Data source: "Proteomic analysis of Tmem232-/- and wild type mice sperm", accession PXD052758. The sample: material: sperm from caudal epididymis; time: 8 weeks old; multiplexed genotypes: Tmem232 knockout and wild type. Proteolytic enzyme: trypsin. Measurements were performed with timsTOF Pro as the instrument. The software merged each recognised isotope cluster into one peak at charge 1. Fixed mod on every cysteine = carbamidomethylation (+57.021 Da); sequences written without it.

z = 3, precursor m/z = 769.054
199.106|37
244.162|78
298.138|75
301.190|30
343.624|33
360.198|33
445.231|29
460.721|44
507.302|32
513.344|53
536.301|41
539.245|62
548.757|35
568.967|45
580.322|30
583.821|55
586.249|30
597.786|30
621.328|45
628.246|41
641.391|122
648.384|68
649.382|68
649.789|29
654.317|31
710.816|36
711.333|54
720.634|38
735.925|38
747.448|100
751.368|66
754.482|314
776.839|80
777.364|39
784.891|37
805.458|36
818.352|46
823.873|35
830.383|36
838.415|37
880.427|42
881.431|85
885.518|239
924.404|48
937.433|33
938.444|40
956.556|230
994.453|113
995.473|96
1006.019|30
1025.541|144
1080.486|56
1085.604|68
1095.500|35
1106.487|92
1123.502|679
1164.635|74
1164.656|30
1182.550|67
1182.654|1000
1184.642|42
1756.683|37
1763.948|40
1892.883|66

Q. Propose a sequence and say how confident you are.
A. AQVHVSEEGGEPEAMLQVLGPK
Confidence: almost certain, 99%

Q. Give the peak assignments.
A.
244.162  y2
298.138  int. PEA
301.190  y3
513.344  y5
641.391  y6
710.816  b14^2+
751.368  b7
754.482  y7
823.873  b16-18^2+
880.427  b8
885.518  y8
937.433  b9
956.556  y9
994.453  b10
995.473  y19-17^2+
1085.604  y10
1095.500  a11
1106.487  b11-17
1123.502  b11
1164.635  y11-18
1182.654  y11

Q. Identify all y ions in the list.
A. y2, y3, y5, y6, y7, y8, y9, y10 and y11.